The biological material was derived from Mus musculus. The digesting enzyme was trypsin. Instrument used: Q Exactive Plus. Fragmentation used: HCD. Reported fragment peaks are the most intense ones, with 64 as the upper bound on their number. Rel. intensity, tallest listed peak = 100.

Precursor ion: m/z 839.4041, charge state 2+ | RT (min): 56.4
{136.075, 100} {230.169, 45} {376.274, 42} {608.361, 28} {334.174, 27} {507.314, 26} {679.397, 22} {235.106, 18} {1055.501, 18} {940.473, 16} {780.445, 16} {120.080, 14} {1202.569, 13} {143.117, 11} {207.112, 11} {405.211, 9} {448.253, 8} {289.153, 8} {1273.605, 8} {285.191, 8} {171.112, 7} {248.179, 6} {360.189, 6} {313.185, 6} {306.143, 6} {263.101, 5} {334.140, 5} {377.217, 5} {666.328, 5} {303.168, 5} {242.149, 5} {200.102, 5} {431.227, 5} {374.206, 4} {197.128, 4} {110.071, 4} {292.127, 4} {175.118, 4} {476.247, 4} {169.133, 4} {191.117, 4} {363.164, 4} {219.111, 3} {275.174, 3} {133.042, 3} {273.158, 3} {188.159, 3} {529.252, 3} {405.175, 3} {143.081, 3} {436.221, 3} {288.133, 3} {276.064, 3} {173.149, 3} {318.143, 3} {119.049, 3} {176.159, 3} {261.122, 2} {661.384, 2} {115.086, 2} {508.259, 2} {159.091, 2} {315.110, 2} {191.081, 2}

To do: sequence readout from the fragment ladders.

The precursor is at m/z 839.4041, its charge is 2+, and its neutral mass is 1676.794 Da.

y fragments, read from the C-terminus, starting with one water and one proton (19.018):
y1 376.274: +357.256 = K(+229.16)
y2 507.314: +131.040 = M
y3 608.361: +101.047 = T
y4 679.397: +71.036 = A
y5 780.445: +101.048 = T
y6 940.473: +160.028 = C(+57.02)
y7 1055.501: +115.028 = D
y8 1202.569: +147.068 = F
y9 1273.605: +71.036 = A
What is left from the last y ion to MH+: 404.20 = a stretch of undetermined residues

From a start of one proton (1.007), the b ions read from the N-terminal end:
b2 171.112: +170.105 = a gap that may be A + V, or G + L/I (this step gives no order)
b3 334.174: +163.062 = Y
b4 405.211: +71.037 = A
b5 476.247: +71.036 = A

From these steps alone: <170.105>YAAFDC(cam)TATMK(tmt).

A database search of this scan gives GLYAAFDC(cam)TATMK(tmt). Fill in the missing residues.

GL accounts for the 170.105 gap (calc. 170.106).
Whole peptide: calculated 1676.811 Da, measured 1676.794.

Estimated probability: 0.99
Annotated peaks: imm. Y = 136.075 | cleaved tag = 230.169 | y1 = 376.274 | y3 = 608.361 | b3 = 334.174 | y2 = 507.314 | y4 = 679.397 | YA internal = 235.106 | y7 = 1055.501 | y6 = 940.473 | y5 = 780.445 | imm. F = 120.080 | y8 = 1202.569 | a2 = 143.117 | YA-CO internal = 207.112 | b4 = 405.211 | a5 = 448.253 | y9 = 1273.605 | b2 = 171.112 | YAA internal = 306.143 | FD internal = 263.101 | AFD internal = 334.140 | a4 = 377.217 | b5 = 476.247 | AF-CO internal = 191.117 | AF internal = 219.111 | imm. C(cam) = 133.042 | AAFD internal = 405.175 | AA internal = 143.081 | DC(cam) internal = 276.064 | y4-H2O = 661.384 | AA-CO internal = 115.086